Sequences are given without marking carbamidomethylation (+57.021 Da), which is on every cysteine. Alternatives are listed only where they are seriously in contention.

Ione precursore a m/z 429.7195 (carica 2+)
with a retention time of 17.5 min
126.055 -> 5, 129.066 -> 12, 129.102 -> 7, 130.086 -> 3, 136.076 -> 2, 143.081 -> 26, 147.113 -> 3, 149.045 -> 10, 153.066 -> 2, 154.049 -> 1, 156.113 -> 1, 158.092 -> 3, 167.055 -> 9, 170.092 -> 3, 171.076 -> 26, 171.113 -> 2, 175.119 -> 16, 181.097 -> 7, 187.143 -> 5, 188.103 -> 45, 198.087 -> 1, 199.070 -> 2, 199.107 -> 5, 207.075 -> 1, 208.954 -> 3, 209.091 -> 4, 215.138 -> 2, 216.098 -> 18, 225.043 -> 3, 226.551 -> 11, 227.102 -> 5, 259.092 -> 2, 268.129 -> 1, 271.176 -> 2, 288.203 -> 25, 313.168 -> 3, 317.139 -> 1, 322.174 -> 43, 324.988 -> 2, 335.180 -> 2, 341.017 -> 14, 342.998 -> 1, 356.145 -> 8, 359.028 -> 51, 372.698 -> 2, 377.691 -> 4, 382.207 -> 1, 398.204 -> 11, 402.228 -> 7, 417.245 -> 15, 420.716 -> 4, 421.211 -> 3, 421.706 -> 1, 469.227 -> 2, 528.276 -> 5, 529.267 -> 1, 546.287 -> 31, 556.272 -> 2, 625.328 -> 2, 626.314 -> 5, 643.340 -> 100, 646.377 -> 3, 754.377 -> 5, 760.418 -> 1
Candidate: NTPEEIR
Reliability: 0.99
Could also be: none
Chemical formula: C35H59N11O14 | Calculated mass: 857.4243 Da | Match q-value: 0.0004 | From protein: Ornithine carbamoyltransferase (argF, A0ABX5QQI8) | Protein's organism: Fervidobacterium changbaicum | Observed mass: 857.424 Da | Specificity: one end was not made by the enzyme
Peak identities: 175.119 -> y1 | 288.203 -> y2 | 417.245 -> y3 | 546.287 -> y4 | 643.340 -> y5 | 322.174 -> y5(2+) | 372.698 -> y6(2+) | 216.098 -> b2 | 158.092 -> y1-NH3 | 271.176 -> y2-NH3 | 528.276 -> y4-H2O | 529.267 -> y4-NH3 | 625.328 -> y5-H2O | 626.314 -> y5-NH3 | 313.168 -> y5-H2O(2+) | 198.087 -> b2-H2O | 199.070 -> b2-NH3 | 188.103 -> a2 | 420.716 -> precursor-H2O(2+) | 171.113 -> internal TP-CO | 181.097 -> internal TP-H2O | 199.107 -> internal TP | 209.091 -> internal PE-H2O | 227.102 -> internal PE | 259.092 -> internal EE | 356.145 -> internal PEE | 469.227 -> internal PEEI

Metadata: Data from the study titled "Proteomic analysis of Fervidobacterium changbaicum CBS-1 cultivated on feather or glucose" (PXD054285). Material from Fervidobacterium changbaicum was analysed. Recorded for this sample: strain: CBS-1; genome: CP026721. Cleaved with trypsin. The spectra were recorded on Orbitrap Exploris 480.